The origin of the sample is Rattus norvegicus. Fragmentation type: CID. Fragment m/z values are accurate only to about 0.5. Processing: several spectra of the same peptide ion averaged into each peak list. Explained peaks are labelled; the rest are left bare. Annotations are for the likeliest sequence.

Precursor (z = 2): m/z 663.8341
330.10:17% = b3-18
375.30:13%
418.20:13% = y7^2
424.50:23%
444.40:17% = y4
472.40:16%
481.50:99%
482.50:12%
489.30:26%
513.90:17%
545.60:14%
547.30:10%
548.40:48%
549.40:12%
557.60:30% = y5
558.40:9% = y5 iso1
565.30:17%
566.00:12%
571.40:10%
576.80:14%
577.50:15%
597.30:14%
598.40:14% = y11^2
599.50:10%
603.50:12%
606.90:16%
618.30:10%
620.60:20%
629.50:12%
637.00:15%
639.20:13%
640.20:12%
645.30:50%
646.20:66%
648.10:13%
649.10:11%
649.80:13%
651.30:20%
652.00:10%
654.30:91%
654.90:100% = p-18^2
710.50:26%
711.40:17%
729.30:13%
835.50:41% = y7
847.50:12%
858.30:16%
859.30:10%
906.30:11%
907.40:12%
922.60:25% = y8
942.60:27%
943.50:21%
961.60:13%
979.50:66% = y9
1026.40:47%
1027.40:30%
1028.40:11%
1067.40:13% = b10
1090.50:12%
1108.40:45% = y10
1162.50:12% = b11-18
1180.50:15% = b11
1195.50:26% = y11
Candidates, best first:
- MSEGSYDIALIK, 99%
Molecular formula: C58H95N13O20S
Monoisotopic mass: 1325.6537 Da
Share of listed intensity explained: 30%
Bond coverage: 9 of 11
From protein: Plasma kallikrein (Klkb1, P14272)
Stretches of unproven order: Y6-D7, A9-L10